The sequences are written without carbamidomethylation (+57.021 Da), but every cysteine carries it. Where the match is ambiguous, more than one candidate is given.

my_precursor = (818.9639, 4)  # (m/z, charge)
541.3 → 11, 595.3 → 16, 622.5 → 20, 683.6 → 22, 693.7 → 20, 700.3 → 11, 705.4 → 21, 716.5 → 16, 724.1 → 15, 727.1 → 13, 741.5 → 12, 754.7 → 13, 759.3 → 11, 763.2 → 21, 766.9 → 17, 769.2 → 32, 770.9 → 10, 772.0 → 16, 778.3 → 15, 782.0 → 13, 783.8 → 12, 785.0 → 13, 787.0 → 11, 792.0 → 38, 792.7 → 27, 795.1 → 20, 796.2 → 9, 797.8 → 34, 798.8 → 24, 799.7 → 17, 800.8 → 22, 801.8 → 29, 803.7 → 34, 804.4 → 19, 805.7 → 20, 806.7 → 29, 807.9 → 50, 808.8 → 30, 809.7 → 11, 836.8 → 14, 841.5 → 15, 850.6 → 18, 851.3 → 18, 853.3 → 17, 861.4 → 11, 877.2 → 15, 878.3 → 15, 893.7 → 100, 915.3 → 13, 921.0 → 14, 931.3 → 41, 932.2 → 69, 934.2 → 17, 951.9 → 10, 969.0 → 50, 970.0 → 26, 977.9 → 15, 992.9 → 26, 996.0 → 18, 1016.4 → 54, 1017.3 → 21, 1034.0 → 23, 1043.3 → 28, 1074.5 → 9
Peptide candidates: unassigned

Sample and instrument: The enzyme used for digestion was trypsin. How were the ions fragmented? By CID. Low-resolution MS/MS; allow 0.5 m/z on fragment masses.